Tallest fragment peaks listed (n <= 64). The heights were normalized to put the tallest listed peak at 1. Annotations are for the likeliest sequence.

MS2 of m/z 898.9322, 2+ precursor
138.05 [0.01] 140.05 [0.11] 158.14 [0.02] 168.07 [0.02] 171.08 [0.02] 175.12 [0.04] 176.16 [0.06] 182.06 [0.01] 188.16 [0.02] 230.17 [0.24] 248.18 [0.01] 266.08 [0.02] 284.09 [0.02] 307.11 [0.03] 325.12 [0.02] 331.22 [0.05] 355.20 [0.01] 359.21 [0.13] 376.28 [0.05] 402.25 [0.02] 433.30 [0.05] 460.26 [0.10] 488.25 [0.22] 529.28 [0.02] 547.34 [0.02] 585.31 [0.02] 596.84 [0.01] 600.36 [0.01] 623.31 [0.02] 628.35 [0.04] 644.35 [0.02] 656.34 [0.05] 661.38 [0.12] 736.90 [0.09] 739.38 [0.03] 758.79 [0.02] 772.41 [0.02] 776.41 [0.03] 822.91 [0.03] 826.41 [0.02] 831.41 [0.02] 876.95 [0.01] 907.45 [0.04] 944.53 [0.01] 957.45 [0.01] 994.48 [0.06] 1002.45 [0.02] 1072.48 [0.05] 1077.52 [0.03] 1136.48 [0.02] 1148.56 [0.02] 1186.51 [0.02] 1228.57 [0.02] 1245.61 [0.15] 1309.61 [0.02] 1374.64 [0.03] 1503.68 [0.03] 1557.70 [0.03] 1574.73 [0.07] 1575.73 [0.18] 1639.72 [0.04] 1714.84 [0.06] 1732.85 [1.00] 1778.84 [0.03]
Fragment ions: 230.17 cleaved tag, 488.25 b2, 1245.61 y10-CH4SO, 359.21 b1, 661.38 y4, 460.26 a2, 994.48 y7, 1072.48 b8-CH4SO, 433.30 y2, 376.28 y1, 331.22 a1, 656.34 b4, 907.45 y6, 628.35 a4, 1077.52 y8-CH4SO, 776.41 y5, 739.38 b5-CH4SO, 547.34 y3, 644.35 y4-NH3, 1309.61 y10, 1136.48 b8, 585.31 b3, 826.41 b6-CH4SO, 1148.56 y9-CH4SO, 957.45 b7-CH4SO
Leading candidate: [TMT6plex]-EEPAM[Oxidation]SMDNNGK[TMT6plex], almost certain
Explained intensity: 41% | Backbone bonds with an ion: 11 of 11 | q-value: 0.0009 | Protein's organism: Nematostella vectensis | Precursor neutral mass: 1795.850 Da

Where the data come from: Sample from Nematostella vectensis. Sample conditions: material: decellularized mesoglea (extracellular matrix). The proteins were cleaved with trypsin. MS instrument: Q Exactive.